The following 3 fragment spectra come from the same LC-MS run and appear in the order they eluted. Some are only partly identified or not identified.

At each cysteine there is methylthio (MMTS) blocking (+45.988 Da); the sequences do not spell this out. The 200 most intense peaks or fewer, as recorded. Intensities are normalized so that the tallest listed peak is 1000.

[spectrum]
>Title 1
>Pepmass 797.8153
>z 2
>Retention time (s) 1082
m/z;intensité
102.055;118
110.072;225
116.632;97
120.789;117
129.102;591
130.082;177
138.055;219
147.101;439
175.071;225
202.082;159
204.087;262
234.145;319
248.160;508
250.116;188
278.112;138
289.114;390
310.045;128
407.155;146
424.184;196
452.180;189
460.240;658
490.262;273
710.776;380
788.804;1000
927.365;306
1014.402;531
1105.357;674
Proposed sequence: SSNYESGEGGDNQTK plus a sodium ion in place of a proton (+21.982 Da), site not determined
Confidence: probable, 90%
Protein's organism: Gallus gallus | Precursor neutral mass: 1593.616 Da
Annotation: 102.055 (Imm-E) | 129.102 (y1-H2O) | 175.071 (b2) | 202.082 (int. SN) | 248.160 (y2) | 250.116 (int. NY-CO) | 278.112 (int. NY) | 289.114 (b3) | 407.155 (int. NYE) | 424.184 (a4) | 452.180 (b4) | 490.262 (y4) | 710.776 (y13^2+) | 788.804 (precursor-H2O^2+) | 927.365 (y9) | 1014.402 (y10) | 1105.357 (b11)

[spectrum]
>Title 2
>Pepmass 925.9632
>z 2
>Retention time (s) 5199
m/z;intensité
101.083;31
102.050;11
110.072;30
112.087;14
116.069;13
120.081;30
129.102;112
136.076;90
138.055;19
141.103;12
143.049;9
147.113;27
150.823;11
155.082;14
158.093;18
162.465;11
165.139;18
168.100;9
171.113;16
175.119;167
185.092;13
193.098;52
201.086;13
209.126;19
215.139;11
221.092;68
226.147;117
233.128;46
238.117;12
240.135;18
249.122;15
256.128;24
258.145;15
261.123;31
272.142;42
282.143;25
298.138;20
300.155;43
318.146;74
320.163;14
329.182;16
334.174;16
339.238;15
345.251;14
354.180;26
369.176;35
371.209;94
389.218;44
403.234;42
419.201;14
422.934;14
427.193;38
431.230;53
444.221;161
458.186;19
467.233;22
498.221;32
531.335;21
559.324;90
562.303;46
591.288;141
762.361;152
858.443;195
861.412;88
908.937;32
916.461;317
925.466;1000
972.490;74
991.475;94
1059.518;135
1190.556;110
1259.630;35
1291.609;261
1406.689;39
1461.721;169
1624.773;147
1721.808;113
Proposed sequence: KPYGITMSNPAVFPGDR selected as M+1
Confidence: confident, 99%
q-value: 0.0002 | Protein's organism: Gallus gallus | Precursor neutral mass: 1849.912 Da (M+1 peak)
Annotation: 112.087 (Imm-R-NH3) | 120.081 (Imm-F) | 136.076 (Imm-Y) | 155.082 (int. PG) | 158.093 (y1-NH3) | 171.113 (int. GI) | 175.119 (y1) | 193.098 (int. YG-CO) | 209.126 (b2-NH3) | 215.139 (int. IT) | 221.092 (int. YG) | 233.128 (int. PY-CO) | 261.123 (int. PY) | 318.146 (int. PYG) | 334.174 (int. YGI) | 371.209 (b3-H2O) | 389.218 (b3) | 427.193 (y4-NH3) | 431.230 (int. PYGI) | 444.221 (y4) | 559.324 (b5) | 591.288 (y5) | 858.443 (y8) | 861.412 (y16^2+) | 916.461 (precursor-H2O^2+) | 925.466 (precursor^2+) | 972.490 (y9) | 1059.518 (y10) | 1190.556 (y11) | 1259.630 (b12) | 1291.609 (y12) | 1406.689 (b13) | 1461.721 (y14) | 1624.773 (y15) | 1721.808 (y16)

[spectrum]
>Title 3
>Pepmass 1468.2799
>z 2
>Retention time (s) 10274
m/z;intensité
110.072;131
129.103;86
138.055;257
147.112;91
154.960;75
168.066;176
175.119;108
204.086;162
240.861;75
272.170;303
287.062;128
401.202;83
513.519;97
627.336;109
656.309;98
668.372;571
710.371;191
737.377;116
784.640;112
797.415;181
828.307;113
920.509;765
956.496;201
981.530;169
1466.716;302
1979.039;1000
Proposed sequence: VSAELSLANAPGGPAASSFLLALEPGLEPR selected as M+1
Confidence: possible, 60%
Could also be: something unlisted, possible, 40%
Precursor neutral mass: 2934.545 Da (M+1 peak)
Annotation: 175.119 (y1) | 272.170 (y2) | 401.202 (int. SAEL) | 668.372 (y6) | 797.415 (y7) | 956.496 (b10) | 981.530 (y9) | 1979.039 (y20)

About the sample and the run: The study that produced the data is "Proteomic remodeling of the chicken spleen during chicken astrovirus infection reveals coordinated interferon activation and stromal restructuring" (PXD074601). Source species: Gallus gallus. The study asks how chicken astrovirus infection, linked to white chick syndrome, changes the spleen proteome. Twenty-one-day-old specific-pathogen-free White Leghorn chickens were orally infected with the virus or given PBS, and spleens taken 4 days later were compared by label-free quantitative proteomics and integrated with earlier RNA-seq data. Recorded for this sample: strain: specific-pathogen-free White Leghorn; material: spleen; time: 4 days post-infection. Enzyme used for proteolysis: trypsin. Spectra from Q Exactive.